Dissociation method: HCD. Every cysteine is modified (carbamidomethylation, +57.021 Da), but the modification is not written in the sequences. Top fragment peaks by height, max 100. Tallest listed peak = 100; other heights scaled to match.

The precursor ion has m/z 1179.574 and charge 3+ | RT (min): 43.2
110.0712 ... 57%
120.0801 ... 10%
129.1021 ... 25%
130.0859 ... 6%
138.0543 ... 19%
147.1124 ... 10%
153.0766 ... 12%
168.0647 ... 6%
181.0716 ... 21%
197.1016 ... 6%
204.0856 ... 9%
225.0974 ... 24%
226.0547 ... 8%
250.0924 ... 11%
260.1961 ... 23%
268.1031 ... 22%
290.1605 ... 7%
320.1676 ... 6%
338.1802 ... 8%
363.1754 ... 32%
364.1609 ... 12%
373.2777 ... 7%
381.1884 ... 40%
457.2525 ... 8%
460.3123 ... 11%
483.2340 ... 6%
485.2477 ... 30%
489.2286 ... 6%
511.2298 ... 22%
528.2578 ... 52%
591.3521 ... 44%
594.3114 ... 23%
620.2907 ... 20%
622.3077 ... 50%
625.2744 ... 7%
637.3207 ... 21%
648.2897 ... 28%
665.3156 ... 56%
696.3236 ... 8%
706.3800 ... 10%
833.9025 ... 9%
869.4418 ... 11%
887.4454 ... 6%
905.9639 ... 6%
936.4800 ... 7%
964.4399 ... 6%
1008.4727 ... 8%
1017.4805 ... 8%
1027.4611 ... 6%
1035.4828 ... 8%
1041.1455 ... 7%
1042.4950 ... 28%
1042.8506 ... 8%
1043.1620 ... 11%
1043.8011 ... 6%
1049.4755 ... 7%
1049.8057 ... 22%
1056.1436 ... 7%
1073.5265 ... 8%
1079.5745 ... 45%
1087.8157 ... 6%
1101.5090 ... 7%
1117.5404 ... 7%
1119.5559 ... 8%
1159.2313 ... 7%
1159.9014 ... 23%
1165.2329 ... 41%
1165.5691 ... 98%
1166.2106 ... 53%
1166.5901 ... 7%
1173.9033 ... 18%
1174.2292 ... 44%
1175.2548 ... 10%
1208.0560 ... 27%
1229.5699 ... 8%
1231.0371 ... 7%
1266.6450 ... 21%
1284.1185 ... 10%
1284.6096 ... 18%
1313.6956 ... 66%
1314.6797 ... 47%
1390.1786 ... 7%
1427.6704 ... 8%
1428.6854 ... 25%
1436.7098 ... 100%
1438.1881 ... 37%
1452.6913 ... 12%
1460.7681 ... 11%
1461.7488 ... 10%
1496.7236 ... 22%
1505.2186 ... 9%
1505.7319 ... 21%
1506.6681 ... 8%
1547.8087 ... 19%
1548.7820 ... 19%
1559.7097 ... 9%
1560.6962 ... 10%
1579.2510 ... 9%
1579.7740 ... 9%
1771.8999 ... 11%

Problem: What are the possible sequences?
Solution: [Carbamyl]-HSLFHPEDTGQVFQVSHSFPHPLYDMSLLK, probability 0.99

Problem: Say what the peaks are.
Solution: 110.0712 = imm(H) | 120.0801 = imm(F) | 129.1021 = y1-H2O | 130.0859 = y1-NH3 | 147.1124 = y1 | 153.0766 = a1 | 181.0716 = b1 | 197.1016 = int SH-CO | 225.0974 = int SH | 250.0924 = b2-H2O | 260.1961 = y2 | 268.1031 = b2 | 363.1754 = b3-H2O | 364.1609 = int HPE | 373.2777 = y3 | 381.1884 = b3 | 460.3123 = y4 | 485.2477 = int SLFH | 511.2298 = int FHPE | 528.2578 = b4 | 591.3521 = y5 | 637.3207 = a5 | 665.3156 = b5 | 696.3236 = b12²⁺ | 706.3800 = y6 | 869.4418 = y7 | 1073.5265 = y18²⁺ | 1079.5745 = y9 | 1119.5559 = y29³⁺ | 1173.9033 = parent-NH3³⁺ | 1174.2292 = parent-NH3³⁺ M+1 | 1229.5699 = b21²⁺ | 1313.6956 = y11 | 1427.6704 = y25-H2O²⁺ | 1436.7098 = y25²⁺ | 1460.7681 = y12 | 1496.7236 = y26-NH3²⁺ | 1505.2186 = y26²⁺ | 1505.7319 = y26²⁺ M+1 | 1547.8087 = y13 | 1771.8999 = y15